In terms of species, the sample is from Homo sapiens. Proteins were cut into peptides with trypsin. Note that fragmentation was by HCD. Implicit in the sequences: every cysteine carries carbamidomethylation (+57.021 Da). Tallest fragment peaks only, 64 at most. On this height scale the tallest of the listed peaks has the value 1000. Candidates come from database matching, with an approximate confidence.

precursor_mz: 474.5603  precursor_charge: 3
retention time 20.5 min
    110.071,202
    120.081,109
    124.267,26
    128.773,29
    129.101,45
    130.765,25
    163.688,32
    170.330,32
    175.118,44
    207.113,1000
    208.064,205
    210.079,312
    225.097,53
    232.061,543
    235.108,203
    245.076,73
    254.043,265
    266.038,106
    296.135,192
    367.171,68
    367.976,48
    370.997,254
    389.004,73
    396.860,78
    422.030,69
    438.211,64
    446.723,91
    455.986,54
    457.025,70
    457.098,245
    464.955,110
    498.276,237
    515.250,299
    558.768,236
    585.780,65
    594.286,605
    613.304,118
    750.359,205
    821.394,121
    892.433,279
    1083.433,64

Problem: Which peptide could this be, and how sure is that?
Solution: SFASHAAHDSHVR
Conf.: 0.99

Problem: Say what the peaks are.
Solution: 110.071 immonium H | 120.081 immonium F | 175.118 y(1) | 207.113 a(2) | 225.097 internal SH | 235.108 b(2) | 296.135 internal ASH | 367.171 y(6)-17(2+) | 438.211 y(8)-17(2+) | 446.723 y(8)(2+) | 498.276 y(4) | 515.250 y(9)(2+) | 558.768 y(10)(2+) | 585.780 y(11)-17(2+) | 594.286 y(11)(2+) | 613.304 y(5) | 750.359 y(6) | 821.394 y(7) | 892.433 y(8)

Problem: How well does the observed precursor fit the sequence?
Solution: The calculated value is m/z 474.5605, and the resulting error is -0.4 ppm.

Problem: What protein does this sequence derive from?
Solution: PR domain zinc finger protein 14 (PRDM14, Q9GZV8), residues 525 to 537.